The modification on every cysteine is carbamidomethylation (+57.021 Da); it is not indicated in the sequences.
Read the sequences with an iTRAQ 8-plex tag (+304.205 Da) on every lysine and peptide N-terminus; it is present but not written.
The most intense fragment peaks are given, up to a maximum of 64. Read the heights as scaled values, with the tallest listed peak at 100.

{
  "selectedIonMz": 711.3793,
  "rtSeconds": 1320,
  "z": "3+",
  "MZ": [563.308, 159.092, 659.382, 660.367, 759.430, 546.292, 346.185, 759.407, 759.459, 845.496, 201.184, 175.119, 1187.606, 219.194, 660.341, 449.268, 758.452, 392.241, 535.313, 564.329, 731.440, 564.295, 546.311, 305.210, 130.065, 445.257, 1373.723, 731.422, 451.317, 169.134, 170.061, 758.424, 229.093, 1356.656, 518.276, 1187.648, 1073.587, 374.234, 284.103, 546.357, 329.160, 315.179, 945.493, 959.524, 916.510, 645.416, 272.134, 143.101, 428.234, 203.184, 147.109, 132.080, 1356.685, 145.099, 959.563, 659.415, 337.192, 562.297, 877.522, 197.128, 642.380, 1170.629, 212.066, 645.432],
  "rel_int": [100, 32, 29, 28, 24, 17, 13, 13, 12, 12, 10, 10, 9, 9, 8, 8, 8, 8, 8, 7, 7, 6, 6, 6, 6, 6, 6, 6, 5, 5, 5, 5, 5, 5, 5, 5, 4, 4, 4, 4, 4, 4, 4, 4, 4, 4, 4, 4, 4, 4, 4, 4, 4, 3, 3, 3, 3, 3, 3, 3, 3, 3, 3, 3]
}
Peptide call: SGNPVWNNNSVLTVGNR
Confidence: almost certain, 99%
Alternatives: none close
Monoisotopic mass: 2131.1077 Da; Matched intensity: 64%; Bond coverage: 15 of 16; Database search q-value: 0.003; Species: Arachis hypogaea; Precursor neutral mass: 2131.116 Da; Specificity: one end was not made by the enzyme; Stretches of unproven order: G15-N16
Annotation: Imm-W = 159.092, int(PV-CO) = 169.134, y1 = 175.119, int(PV) = 197.128, int(NN) = 229.093, y2-NH3 = 272.134, y3-NH3 = 329.160, y3 = 346.185, b1 = 392.241, y4 = 445.257, b2 = 449.268, a3 = 535.313, y5 = 546.292, b3 = 563.308, y6 = 659.382, b4 = 660.367, a5 = 731.440, y7 = 758.452, b5 = 759.430, y8 = 845.496, b6 = 945.493, y9 = 959.524, y10 = 1073.587, y11 = 1187.606, b10-H2O = 1356.656

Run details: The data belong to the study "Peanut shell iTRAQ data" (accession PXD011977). Taxonomy: Arachis hypogaea. Experimental condition: run type: fraction series; material: shell; extract: high-pH reversed-phase peptide fraction; itraq channels: mixed treatment conditions. Digestion was done with trypsin. Spectra were acquired on TripleTOF 5600.